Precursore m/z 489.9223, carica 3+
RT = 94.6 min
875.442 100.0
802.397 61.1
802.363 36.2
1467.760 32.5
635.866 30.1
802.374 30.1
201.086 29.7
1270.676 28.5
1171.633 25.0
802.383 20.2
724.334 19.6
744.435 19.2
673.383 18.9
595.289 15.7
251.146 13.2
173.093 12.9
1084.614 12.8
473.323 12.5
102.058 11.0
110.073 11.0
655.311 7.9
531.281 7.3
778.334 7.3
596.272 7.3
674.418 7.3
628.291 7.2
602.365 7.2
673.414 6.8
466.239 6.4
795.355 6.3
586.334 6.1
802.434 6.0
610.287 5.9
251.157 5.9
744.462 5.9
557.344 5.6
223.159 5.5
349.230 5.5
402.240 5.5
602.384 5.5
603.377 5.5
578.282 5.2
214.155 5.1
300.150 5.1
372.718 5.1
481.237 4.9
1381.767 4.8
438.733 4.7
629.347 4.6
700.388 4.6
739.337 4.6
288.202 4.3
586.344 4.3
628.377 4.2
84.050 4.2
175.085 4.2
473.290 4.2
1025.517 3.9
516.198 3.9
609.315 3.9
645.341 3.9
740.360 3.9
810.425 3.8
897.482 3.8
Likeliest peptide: HLTNEEAAEIRK[Carbamidomethyl]
Est. probability: 50%
Other candidates: HLTNEEAAE[Carbamidomethyl]IRK [10%]
Too few site-determining ions to place the modification firmly.
Fragment annotation for the leading candidate: 473.323 y3; 602.365 y4; 744.435 y6; 372.718 y6 2+; 609.315 y10 2+; 251.146 b2; 466.239 b4; 595.289 b5; 724.334 b6; 795.355 b7; 778.334 b7-NH3; 223.159 a2; 1467.760 prec; 110.073 imm(H)

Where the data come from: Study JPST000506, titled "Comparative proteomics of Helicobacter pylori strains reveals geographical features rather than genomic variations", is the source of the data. Recorded for this sample: organism: Helicobacter pylori. Peptides were generated by digestion with trypsin.